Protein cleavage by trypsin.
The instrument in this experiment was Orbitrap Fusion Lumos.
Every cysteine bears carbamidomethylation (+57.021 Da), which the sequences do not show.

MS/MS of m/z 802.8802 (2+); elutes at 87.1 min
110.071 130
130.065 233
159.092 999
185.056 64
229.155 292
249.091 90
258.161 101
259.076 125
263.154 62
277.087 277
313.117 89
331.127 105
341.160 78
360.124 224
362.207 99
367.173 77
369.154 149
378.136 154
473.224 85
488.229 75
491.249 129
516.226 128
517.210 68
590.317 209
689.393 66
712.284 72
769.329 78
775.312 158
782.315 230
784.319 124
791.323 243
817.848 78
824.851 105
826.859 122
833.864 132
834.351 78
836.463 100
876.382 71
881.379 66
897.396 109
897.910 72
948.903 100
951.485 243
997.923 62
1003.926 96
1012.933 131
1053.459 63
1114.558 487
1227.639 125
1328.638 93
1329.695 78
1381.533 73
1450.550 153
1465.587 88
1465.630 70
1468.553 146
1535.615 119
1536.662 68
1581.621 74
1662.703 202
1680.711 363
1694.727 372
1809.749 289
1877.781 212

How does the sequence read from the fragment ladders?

A neutral mass of 1603.746 Da follows from the precursor at m/z 802.8802 with charge 2+.

Stepping through the y ions from the C-terminus, beginning from water plus a proton (19.018):
y ion 362.207: +343.189 = an unread stretch
y ion 491.249: +129.042 = E
y ion 590.317: +99.068 = V
y ion 689.393: +99.076 = V
y ion 836.463: +147.070 = F
y ion 951.485: +115.022 = D
y ion 1114.558: +163.073 = Y
y ion 1227.639: +113.081 = L/I
Taking the last y ion from MH+ leaves 377.11 = an unread stretch

Series: b; read from: N-terminus; start: a proton (1.007):
b2 277.087: +276.080 = maybe E + M(+15.99); order not shown
b3 378.136: +101.049 = T

Together the steps give [276.080]TLYDFVVE[343.189], with each open stretch written as its mass. L stands for leucine or isoleucine, which have the same mass.

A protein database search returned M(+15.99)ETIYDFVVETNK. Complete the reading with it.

M(+15.99)E weighs 276.078, for the gap of 276.080.
TNK weighs 343.186, for the gap of 343.189.
Its calculated mass is 1603.744 Da, and the precursor gives 1603.746.

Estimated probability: 99%
Annotation: 362.207 (y3), 491.249 (y4), 590.317 (y5), 689.393 (y6), 836.463 (y7), 951.485 (y8), 1114.558 (y9), 1227.639 (y10), 277.087 (b2), 378.136 (b3), 259.076 (b2-H2O), 360.124 (b3-H2O), 249.091 (a2)